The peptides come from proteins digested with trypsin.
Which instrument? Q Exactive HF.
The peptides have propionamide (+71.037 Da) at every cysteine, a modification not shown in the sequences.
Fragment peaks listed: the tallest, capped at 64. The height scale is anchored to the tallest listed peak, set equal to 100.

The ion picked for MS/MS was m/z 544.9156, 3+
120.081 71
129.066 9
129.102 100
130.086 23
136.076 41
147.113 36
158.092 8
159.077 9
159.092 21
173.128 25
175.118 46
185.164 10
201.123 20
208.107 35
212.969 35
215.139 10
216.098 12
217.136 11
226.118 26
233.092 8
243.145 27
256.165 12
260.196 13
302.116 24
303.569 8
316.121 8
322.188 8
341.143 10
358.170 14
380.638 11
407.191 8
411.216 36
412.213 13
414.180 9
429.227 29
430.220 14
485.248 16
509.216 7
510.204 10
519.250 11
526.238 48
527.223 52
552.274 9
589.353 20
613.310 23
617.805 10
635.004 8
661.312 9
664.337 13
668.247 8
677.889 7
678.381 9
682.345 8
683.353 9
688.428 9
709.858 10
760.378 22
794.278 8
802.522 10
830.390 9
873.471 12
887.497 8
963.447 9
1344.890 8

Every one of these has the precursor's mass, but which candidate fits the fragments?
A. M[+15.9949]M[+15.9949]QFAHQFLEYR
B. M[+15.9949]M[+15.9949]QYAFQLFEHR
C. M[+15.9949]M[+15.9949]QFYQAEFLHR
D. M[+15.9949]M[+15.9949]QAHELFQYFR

The answer is D. Totals of matched b and y ions: 2 for A, 1 for B, 1 for C and 8 for D.

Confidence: 0.99
Assignments:
120.081 → F immonium
175.118 → y1
136.076 → Y immonium
613.310 → y4
760.378 → y5
485.248 → y3
873.471 → y6
380.638 → b6^2
661.312 → y10-NH3^2
322.188 → y2
158.092 → y1-NH3
316.121 → b5^2